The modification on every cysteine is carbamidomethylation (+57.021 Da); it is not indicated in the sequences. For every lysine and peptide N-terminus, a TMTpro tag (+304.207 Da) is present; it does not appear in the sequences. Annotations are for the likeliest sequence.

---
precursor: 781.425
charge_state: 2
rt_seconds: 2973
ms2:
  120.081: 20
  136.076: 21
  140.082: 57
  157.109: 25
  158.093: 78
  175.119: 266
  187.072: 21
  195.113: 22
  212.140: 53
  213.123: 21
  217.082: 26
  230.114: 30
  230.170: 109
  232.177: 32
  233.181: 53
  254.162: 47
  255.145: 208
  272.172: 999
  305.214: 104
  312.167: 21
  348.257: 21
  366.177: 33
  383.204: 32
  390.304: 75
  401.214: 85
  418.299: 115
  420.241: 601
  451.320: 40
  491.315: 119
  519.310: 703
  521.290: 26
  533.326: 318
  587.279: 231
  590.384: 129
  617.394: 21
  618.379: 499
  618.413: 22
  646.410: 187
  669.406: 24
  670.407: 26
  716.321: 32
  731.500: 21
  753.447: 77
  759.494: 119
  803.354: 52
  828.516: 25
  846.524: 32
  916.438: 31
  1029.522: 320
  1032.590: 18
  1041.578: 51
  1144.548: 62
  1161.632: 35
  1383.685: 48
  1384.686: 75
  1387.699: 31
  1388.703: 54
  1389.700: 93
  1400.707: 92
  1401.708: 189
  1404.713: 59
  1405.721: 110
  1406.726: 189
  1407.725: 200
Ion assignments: 175.12 = y1 | 272.17 = y2 | 401.21 = y3 | 587.28 = y5 | 716.32 = y6 | 803.35 = y7 | 916.44 = y8 | 1029.52 = y9 | 1144.55 = y10 | 418.30 = b1 | 533.33 = b2 | 646.41 = b3 | 759.49 = b4 | 846.52 = b5 | 1032.59 = b7 | 1161.63 = b8 | 157.11 = y1-H2O | 158.09 = y1-NH3 | 254.16 = y2-H2O | 255.15 = y2-NH3 | 383.20 = y3-H2O | 828.52 = b5-H2O | 390.30 = a1 | 618.41 = a3 | 731.50 = a4 | 187.07 = EG internal | 217.08 = SE internal | 305.21 = tag ion
Best match: LDLISEGEEPR
Probability: 99%
Monoisotopic mass: 1560.8320 Da; Cleavages seen: 10 of 10; Protein match: Equilibrative nucleoside transporter 1 (Slc29a1, O54698); Species: Rattus norvegicus; Precursor neutral mass: 1560.835 Da

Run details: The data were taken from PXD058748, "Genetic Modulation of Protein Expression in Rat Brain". Origin (species): Rattus norvegicus. Sample conditions: material: whole brain. Enzyme: trypsin. Instrument: Orbitrap Fusion; fragmentation: HCD.